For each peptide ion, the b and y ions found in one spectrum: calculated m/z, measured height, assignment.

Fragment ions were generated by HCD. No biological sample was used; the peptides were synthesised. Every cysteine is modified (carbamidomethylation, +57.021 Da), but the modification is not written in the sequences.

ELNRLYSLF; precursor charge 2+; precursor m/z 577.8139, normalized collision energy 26
166.086:100 "y1" | 243.134:6 "b2" | 279.170:44 "y2" | 366.202:20 "y3" | 438.732:12 "b7 2+" |
495.274:14 "b8 2+" | 513.278:6 "b4" | 626.362:13 "b5" | 789.425:37 "b6" | 876.457:87 "b7" |
912.494:18 "y7" | 989.541:90 "b8"

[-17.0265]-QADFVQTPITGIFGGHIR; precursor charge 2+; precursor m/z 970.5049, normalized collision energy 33
175.119:9 "y1" | 183.076:2 "b2" | 288.203:5 "y2" | 298.103:16 "b3" | 425.262:3 "y3" |
445.172:95 "b4" | 479.267:2 "y9 2+" | 482.283:6 "y4" | 539.305:15 "y5" | 544.240:39 "b5" |
584.335:10 "y11 2+" | 634.859:3 "y12 2+" | 672.299:2 "b6" | 686.373:23 "y6" | 773.346:12 "b7" |
799.457:4 "y7" | 856.479:21 "y8" | 957.526:27 "y9" | 1070.611:5 "y10" | 1167.663:100 "y11" |
1268.711:27 "y12" | 1396.770:18 "y13" | 1495.838:2 "y14"

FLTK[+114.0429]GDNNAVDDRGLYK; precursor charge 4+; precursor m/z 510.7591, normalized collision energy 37
147.113:78 "y1" | 261.160:42 "b2" | 310.176:57 "y2" | 318.695:16 "y5 2+" | 362.207:5 "b3" |
376.208:81 "y6 2+" | 433.722:45 "y7 2+" | 480.282:9 "y4" | 483.256:52 "y8 2+" | 518.775:42 "y9 2+" |
560.276:3 "y14 3+" | 575.796:13 "y10 2+" | 593.959:4 "y15 3+" | 604.345:3 "b4" | 632.818:13 "y11 2+" |
636.383:24 "y5" | 690.331:8 "y12 2+" | 718.842:66 "y13 2+" | 751.410:52 "y6" | 776.394:8 "b6" |
839.911:4 "y14 2+" | 866.437:100 "y7" | 890.437:13 "b7" | 965.505:57 "y8" | 1004.480:5 "b8" |
1036.542:20 "y9" | 1150.585:6 "y10" | 1264.628:3 "y11" | 1436.676:4 "y13"

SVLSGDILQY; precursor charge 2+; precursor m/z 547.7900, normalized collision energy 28
182.081:100 "y1" | 187.108:41 "b2" | 300.192:13 "b3" | 310.140:31 "y2" | 387.224:6 "b4" |
423.224:10 "y3" | 559.272:26 "b6" | 672.356:43 "b7" | 785.440:17 "b8" | 795.388:6 "y7" |
908.472:18 "y8" | 913.499:10 "b9"

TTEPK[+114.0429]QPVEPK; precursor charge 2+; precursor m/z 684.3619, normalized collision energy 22
147.113:1 "y1" | 203.103:5 "b2" | 244.166:23 "y2" | 332.145:6 "b3" | 373.208:4 "y3" |
518.793:100 "y8 2+" | 569.329:19 "y5" | 583.314:24 "y9 2+" | 633.838:5 "y10 2+" | 671.336:4 "b5" |
697.388:4 "y6" | 799.394:11 "b6" | 939.526:2 "y7" | 995.516:5 "b8" | 1036.579:31 "y8" |
1124.558:20 "b9" | 1165.621:7 "y9"

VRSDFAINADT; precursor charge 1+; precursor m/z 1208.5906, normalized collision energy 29
256.177:3 "b2" | 343.209:4 "b3" | 458.236:72 "b4" | 605.304:4 "b5" | 789.425:7 "b7" |
903.468:4 "b8" | 974.505:6 "b9" | 1089.532:100 "b10"

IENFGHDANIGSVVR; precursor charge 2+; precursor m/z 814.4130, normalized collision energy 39
175.119:66 "y1" | 243.134:69 "b2" | 274.187:11 "y2" | 357.177:33 "b3" | 373.256:8 "y3" |
460.288:9 "y4" | 504.245:2 "b4" | 517.309:53 "y5" | 534.283:31 "y10 2+" | 561.267:2 "b5" |
562.794:10 "y11 2+" | 630.393:27 "y6" | 636.328:7 "y12 2+" | 693.350:5 "y13 2+" | 744.436:33 "y7" |
757.871:2 "y14 2+" | 813.353:6 "b7" | 815.473:100 "y8" | 884.390:2 "b8" | 930.500:96 "y9" |
998.433:5 "b9" | 1067.559:28 "y10" | 1111.517:1 "b10" | 1124.581:51 "y11" | 1271.649:12 "y12" |
1385.692:10 "y13" | 1514.735:2 "y14"

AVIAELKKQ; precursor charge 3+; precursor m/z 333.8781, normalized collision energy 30
147.076:24 "y1" | 171.113:35 "b2" | 258.679:7 "y4 2+" | 275.171:83 "y2" | 323.200:9 "y5 2+" |
358.719:61 "y6 2+" | 403.266:53 "y3" | 415.261:19 "y7 2+" | 484.277:5 "b5" | 516.350:44 "y4" |
645.393:49 "y5" | 716.430:100 "y6"